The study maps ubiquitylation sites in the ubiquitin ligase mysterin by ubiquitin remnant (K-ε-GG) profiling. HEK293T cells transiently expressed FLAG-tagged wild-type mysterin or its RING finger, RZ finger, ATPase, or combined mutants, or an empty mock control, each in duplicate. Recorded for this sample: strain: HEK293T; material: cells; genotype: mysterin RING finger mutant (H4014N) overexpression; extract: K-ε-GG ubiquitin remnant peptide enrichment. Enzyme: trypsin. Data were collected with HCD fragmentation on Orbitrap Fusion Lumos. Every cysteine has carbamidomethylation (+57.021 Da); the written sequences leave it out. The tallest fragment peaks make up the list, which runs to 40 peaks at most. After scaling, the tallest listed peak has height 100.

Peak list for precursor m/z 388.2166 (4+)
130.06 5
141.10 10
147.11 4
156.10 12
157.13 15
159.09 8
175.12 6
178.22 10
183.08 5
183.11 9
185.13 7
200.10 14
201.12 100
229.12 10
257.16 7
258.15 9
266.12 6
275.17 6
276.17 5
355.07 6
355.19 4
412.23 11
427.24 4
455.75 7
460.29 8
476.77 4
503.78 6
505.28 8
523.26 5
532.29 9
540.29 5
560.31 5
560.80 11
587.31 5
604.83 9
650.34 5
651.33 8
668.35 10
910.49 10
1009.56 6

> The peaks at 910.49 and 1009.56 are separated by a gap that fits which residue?
Measured gap 99.07 versus residue mass 99.07: a match to valine (V).

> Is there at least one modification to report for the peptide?
Yes, report a diglycine remnant of ubiquitin on K7.

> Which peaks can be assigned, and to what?
- 147.11: y1
- 275.17: y2
- 412.23: y3
- 540.29: y4
- 668.35: y5
- 910.49: y6
- 455.75: y6(2+)
- 1009.56: y7
- 505.28: y7(2+)
- 604.83: y9(2+)
- 229.12: b2
- 257.16: y2-H2O
- 258.15: y2-NH3
- 523.26: y4-NH3
- 651.33: y5-NH3
- 201.12: a2
- 157.13: internal LA-CO
- 185.13: internal LA
- 200.10: internal AQ
- 266.12: internal QH

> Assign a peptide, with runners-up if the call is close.
DILAQVK(+114.04)QQHQK
Reliability: 0.99